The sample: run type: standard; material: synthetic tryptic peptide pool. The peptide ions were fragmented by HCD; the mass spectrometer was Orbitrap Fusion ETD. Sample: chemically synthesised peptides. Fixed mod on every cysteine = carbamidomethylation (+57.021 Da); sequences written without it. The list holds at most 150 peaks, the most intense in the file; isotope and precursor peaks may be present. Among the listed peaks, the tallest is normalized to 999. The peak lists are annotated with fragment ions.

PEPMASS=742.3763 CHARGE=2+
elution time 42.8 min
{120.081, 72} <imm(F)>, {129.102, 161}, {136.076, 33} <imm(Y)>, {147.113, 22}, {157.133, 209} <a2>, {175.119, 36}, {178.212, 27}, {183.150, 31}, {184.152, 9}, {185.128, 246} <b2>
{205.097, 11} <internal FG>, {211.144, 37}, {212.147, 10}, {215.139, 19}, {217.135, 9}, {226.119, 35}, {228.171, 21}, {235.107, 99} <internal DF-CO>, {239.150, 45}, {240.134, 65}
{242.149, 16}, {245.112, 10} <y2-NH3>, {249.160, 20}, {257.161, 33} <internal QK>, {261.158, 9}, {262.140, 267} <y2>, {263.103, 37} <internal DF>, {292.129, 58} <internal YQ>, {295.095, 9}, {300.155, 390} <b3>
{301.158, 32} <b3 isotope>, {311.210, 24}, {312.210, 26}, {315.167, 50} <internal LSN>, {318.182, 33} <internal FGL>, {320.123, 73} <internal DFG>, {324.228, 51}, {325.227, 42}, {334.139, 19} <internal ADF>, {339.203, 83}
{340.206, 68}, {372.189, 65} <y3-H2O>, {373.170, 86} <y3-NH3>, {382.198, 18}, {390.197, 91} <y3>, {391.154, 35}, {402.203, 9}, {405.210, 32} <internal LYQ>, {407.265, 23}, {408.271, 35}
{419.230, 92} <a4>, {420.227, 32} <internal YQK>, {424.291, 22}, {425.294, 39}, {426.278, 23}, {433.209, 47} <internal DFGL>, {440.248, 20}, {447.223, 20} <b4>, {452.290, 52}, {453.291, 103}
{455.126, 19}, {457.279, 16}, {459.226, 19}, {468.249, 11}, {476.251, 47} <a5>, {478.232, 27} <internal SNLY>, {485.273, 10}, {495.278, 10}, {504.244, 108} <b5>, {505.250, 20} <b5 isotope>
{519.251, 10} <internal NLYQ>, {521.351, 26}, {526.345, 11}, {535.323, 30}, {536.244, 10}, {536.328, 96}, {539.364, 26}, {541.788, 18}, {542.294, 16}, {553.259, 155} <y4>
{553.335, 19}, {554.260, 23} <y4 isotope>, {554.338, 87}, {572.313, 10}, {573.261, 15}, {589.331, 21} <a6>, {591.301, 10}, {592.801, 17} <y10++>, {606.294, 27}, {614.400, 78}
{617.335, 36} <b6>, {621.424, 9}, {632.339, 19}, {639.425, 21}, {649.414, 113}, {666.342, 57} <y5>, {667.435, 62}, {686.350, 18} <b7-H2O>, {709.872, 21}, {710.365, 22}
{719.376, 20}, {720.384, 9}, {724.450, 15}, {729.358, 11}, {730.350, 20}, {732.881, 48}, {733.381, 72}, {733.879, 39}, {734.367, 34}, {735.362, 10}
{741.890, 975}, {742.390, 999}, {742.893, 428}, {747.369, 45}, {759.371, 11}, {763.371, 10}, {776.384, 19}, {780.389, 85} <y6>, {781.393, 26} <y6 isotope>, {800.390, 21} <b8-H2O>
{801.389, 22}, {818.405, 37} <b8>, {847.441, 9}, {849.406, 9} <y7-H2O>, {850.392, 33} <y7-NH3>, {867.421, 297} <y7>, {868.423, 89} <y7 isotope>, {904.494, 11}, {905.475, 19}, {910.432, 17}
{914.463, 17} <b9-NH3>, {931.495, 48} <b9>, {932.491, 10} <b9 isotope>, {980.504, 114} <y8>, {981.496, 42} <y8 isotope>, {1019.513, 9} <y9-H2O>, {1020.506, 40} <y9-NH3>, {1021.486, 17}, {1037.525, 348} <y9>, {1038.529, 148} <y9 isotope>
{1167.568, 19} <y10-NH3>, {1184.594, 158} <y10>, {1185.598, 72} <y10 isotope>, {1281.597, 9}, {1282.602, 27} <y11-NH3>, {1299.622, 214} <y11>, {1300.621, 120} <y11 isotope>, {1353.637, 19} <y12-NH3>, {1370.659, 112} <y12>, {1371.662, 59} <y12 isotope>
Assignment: IADFGLSNLYQKD
Est. probability: 0.99
Precursor mass error: +1.7 ppm
Share of listed intensity explained: 49%
Cleavages seen: 11 of 12
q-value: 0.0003
Specificity: one end was not made by the enzyme
Order taken from the database: K12-D13